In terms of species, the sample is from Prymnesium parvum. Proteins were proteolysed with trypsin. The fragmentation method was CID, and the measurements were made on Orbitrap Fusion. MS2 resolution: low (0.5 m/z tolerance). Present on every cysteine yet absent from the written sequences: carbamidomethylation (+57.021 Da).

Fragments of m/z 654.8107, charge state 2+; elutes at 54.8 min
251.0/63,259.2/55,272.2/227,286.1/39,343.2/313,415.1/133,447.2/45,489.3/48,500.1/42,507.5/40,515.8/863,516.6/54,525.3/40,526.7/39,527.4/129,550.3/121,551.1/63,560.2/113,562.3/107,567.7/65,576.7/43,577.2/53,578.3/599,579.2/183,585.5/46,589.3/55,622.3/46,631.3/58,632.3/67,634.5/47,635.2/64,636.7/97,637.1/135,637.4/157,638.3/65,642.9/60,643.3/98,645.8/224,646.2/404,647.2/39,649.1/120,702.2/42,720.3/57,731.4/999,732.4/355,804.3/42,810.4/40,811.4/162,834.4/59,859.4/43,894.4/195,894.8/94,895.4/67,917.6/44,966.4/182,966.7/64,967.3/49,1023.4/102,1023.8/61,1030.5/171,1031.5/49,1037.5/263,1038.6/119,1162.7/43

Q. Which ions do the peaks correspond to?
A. 272.2 -> y2; 286.1 -> b3; 343.2 -> y3; 415.1 -> b4; 489.3 -> y4-NH3; 550.3 -> a5; 560.2 -> b5-H2O; 578.3 -> b5; 579.2 -> b5 isotope; 646.2 -> prec-H2O++; 731.4 -> y6; 732.4 -> y6 isotope; 894.4 -> y7; 966.4 -> b8; 1023.4 -> y8; 1037.5 -> b9; 1038.6 -> b9 isotope

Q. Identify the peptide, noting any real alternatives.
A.
* GVEEYPQYAPR - 99%

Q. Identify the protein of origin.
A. Fe2OG dioxygenase domain-containing protein (AB1Y20_020652, A0AB34JU30), residues 177 to 187.

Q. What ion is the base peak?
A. m/z 731.4 represents y6, namely the last 6 residues (PQYAPR), charge 1+.

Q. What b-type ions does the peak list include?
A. b3, b4, b5, b8 and b9.